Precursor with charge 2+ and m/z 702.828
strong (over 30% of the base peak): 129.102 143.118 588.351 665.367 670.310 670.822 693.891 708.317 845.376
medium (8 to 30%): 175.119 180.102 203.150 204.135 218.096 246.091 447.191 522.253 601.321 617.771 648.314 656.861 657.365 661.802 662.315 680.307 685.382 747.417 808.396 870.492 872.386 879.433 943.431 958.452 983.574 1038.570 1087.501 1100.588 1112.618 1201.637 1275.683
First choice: [+57.0215]-LM[+15.9949]ELHGEGSSSGK
Assignment confidence: 85%
Other possibilities: n/a
PTMs: carbamidomethylation on the N-terminus and oxidation on M2
Calculated mass: 1403.6351 Da
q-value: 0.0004
Observed mass: 1403.641 Da
Peak identities: 204.135 (y2) | 522.253 (y6) | 708.317 (y8) | 845.376 (y9) | 958.452 (y10) | 1087.501 (y11) | 617.771 (y12++) | 447.191 (b3) | 129.102 (y1-H2O) | 143.118 (a1) | 670.822 (precursor-CH4SO++)

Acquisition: The sample analysed here came from Homo sapiens. Whole cell lysates pulled down with anti-Flag affinity gel; eluates run on SDS-PAGE, Coomassie-stained, all bands excised and in-gel digested; LC-MS/MS on Q Exactive HF; proteins searched against human UniProt at 1% FDR. Conditions of this sample: material: cells; extract: anti-Flag immunoprecipitation. Proteolytic enzyme: trypsin. MS2 spectra: HCD, acquired on Q Exactive HF.